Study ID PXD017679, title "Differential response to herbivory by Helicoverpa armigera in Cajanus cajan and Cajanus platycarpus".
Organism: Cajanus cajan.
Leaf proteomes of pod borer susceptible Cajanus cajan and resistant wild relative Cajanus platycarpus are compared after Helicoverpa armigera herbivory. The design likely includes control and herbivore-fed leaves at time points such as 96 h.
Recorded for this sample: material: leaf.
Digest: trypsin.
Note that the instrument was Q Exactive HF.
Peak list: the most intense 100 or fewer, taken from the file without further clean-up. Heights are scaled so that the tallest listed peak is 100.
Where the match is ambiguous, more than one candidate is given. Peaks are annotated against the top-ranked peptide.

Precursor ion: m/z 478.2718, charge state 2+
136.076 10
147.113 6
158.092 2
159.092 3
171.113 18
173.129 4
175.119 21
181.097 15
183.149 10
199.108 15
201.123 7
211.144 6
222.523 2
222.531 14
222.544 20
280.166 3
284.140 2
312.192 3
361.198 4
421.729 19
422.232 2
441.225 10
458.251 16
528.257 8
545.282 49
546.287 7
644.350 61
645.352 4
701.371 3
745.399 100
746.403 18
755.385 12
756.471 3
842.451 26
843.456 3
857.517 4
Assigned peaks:
175.12 y1
361.20 y2
458.25 y3
545.28 y4
644.35 y5
745.40 y6
842.45 y7
421.73 y7++
211.14 b2
312.19 b3
158.09 y1-NH3
441.23 y3-NH3
528.26 y4-NH3
183.15 a2
171.11 internal PT-CO
173.13 internal TV-CO
181.10 internal PT-H2O
199.11 internal PT
201.12 internal TV
284.14 internal PW
159.09 Imm-W
422.23 y7++ M+1
546.29 y4 M+1
645.35 y5 M+1
746.40 y6 M+1
843.46 y7 M+1
Call: LPTVSPWR, probability 99%
PTMs: none; Elemental formula: C45H70N12O11; Mass error: +0.4 ppm; Share of listed intensity explained: 85%; Bond coverage: 7 of 7; Protein: Carboxypeptidase (KK1_041365, A0A151R4T4); Order not shown by the fragments: none